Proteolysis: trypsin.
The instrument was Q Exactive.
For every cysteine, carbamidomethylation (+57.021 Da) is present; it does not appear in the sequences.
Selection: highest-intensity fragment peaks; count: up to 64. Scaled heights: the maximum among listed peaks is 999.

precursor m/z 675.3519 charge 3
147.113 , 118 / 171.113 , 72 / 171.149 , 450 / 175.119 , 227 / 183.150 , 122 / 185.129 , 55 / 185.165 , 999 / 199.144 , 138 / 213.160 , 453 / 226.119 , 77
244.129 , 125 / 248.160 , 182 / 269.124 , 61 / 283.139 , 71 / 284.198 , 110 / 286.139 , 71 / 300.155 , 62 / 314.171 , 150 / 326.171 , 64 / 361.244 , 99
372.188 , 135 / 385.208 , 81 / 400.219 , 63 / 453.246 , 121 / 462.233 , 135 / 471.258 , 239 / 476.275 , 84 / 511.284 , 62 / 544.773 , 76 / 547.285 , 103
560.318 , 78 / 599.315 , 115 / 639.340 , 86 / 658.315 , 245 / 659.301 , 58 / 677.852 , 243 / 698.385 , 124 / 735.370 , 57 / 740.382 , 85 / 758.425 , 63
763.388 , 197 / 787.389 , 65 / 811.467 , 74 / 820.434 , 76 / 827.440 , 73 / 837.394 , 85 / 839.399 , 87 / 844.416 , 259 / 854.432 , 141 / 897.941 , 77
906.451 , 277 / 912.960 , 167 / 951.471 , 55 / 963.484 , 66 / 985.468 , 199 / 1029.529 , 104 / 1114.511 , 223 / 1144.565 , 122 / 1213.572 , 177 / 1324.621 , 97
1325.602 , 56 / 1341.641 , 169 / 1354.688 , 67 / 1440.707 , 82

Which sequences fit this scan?
VLAGDKVQVEMNTYDLTK
Posterior probability: 0.99

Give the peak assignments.
y1 at 147.113; LA internal at 185.129; a2 at 185.165; b2 at 213.160; DK internal at 244.129; y2 at 248.160; b3 at 284.198; y3 at 361.244; AGDK internal at 372.188; GDKV internal at 400.219; DKVQ internal at 471.258; y4 at 476.275; b10-H2O 2+ at 511.284; y5 at 639.340; y6 at 740.382; b8 at 811.467; y7-NH3 at 837.394; y7 at 854.432; y16-NH3 2+ at 897.941; y16 2+ at 906.451; y8 at 985.468; y9 at 1114.511; y10 at 1213.572; y11-NH3 at 1324.621; y11 at 1341.641; y12 at 1440.707

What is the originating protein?
Translation initiation factor IF-1 (infA, A1B2Z3), residues 47 to 64.